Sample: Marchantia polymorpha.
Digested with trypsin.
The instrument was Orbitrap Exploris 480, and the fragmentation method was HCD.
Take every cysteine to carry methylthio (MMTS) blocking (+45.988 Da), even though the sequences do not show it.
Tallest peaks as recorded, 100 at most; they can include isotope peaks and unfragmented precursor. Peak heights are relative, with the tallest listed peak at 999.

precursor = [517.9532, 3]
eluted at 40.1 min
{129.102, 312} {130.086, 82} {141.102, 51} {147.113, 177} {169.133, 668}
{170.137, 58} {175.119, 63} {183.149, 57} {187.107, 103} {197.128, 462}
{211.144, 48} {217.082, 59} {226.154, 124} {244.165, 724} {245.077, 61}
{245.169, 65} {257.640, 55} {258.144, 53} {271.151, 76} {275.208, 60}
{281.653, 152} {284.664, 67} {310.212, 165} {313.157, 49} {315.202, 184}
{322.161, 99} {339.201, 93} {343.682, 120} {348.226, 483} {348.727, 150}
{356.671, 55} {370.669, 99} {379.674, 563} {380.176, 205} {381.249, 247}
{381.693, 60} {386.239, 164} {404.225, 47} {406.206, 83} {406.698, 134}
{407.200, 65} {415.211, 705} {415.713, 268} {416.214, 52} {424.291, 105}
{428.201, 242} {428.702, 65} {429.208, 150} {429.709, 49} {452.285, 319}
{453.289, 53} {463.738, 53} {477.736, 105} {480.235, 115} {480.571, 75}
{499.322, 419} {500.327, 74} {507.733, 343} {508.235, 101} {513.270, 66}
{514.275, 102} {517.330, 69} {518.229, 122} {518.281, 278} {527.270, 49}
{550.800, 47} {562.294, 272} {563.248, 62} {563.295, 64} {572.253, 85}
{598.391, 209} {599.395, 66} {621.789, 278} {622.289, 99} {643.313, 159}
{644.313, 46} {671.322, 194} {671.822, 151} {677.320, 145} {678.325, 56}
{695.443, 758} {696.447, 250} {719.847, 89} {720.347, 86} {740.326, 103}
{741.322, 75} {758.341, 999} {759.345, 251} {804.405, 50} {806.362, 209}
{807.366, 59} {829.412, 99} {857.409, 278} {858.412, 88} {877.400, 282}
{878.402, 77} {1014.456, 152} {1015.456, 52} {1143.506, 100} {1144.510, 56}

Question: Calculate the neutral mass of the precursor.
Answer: The m/z less the proton mass (1.00728), all multiplied by 3, is 1550.838 Da.

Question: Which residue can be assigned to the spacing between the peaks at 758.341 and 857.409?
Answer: A difference of 99.068 is observed; it matches valine (V), residue mass 99.068.

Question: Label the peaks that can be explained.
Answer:
mz,ion
147.113,y1 +K
244.165,y2 +P
315.202,y3 +A
386.239,y4 +A
499.322,y5 +L
598.391,y6 +V
695.443,y7 +P
348.226,y7++
271.151,b2 +NR
514.275,b4 +KD
257.640,b4++
643.313,b5 +E
322.161,b5++
758.341,b6 +D
379.674,b6++
857.409,b7 +V
477.736,b8++ +P
527.270,b9++ +V
129.102,y1-H2O
130.086,y1-NH3
226.154,y2-H2O
313.157,b5-H2O++
740.326,b6-H2O
370.669,b6-H2O++
829.412,a7
169.133,int. VP-CO
197.128,int. VP
217.082,int. DE-CO
245.077,int. DE
381.249,int. PVLA
452.285,int. PVLAA
170.137,int. VP-CO isotope
245.169,y2 isotope
348.727,y7++ isotope
380.176,b6++ isotope
453.289,int. PVLAA isotope
500.327,y5 isotope
599.395,y6 isotope
644.313,b5 isotope
696.447,y7 isotope
759.345,b6 isotope
858.412,b7 isotope

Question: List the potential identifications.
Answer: NRKDEDVPVLAAPK (prob. 0.99)
Probably mixed in: LPVVEHAEDGTTQR, charge 3, m/z 517.93; its peaks: y1 175.119, b2 211.144, b3 310.212, y3 404.225, y5 562.294, y6 677.320, y7 806.362, y8 877.400, y9 1014.456, y10 1143.506